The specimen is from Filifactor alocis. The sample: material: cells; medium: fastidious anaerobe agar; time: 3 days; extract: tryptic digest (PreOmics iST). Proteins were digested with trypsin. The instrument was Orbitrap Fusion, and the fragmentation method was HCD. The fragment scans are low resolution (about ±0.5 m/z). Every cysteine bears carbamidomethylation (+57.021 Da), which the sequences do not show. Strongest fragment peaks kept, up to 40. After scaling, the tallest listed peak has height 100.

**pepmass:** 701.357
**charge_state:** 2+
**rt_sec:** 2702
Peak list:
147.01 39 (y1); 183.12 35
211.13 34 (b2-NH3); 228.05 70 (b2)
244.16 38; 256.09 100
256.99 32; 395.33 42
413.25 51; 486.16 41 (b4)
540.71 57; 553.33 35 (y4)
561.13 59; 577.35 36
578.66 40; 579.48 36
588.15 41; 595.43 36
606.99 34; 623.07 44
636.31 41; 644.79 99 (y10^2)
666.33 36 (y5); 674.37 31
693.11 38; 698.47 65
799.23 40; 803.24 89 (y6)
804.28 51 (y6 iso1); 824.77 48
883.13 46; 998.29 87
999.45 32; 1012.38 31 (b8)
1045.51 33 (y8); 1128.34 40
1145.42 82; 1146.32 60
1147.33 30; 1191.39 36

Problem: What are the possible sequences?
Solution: {"INEELHLYNEK": "very strong, 99%"}

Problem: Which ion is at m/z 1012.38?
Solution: The peak at m/z 1012.38 is assigned to b8, which represents the first 8 residues (INEELHLY), charge 1+.

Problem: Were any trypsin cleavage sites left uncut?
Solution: It has none.